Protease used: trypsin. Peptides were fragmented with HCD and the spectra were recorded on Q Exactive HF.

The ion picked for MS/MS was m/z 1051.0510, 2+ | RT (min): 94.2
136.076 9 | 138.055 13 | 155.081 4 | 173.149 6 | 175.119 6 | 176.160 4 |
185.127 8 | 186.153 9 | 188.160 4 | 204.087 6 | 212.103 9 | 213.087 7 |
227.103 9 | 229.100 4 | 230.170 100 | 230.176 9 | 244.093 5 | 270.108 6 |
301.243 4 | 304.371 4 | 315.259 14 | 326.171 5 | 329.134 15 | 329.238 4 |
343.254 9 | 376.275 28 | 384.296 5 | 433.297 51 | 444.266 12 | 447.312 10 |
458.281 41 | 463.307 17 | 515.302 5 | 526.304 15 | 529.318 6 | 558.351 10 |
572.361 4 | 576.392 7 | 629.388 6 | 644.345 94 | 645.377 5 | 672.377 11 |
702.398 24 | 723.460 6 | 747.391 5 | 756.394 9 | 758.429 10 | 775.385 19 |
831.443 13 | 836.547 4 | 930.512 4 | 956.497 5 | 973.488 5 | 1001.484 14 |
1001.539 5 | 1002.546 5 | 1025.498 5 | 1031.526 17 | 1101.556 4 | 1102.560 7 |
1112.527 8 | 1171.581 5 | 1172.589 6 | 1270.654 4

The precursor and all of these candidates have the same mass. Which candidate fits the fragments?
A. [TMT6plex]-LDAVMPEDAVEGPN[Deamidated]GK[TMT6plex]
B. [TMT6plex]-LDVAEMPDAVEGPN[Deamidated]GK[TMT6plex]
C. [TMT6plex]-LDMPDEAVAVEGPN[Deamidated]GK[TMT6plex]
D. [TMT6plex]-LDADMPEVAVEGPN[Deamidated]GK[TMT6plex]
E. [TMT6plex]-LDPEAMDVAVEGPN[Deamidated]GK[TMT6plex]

Option D. Tally of matched b and y ions: 12 for A, 11 for B, 12 for C, 15 for D and 12 for E.

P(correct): 0.99
Assigned peaks: 155.081 -> internal GP | 213.087 -> internal PN[Deamidated] | 227.103 -> internal PE | 229.100 -> internal MP | 230.170 -> intact tag | 270.108 -> internal GPN[Deamidated] | 315.259 -> a1 | 326.171 -> internal PEV | 343.254 -> b1 | 376.275 -> y1 | 433.297 -> y2 | 458.281 -> b2 | 529.318 -> b3 | 644.345 -> b4 | 645.377 -> y4 | 702.398 -> y5 | 747.391 -> a5 | 775.385 -> b5 | 831.443 -> y6 | 930.512 -> y7 | 973.488 -> a7 | 1001.484 -> b7 | 1001.539 -> y8 | 1002.546 -> y8 M+1 | 1171.581 -> b9 | 1172.589 -> b9 M+1 | 1270.654 -> b10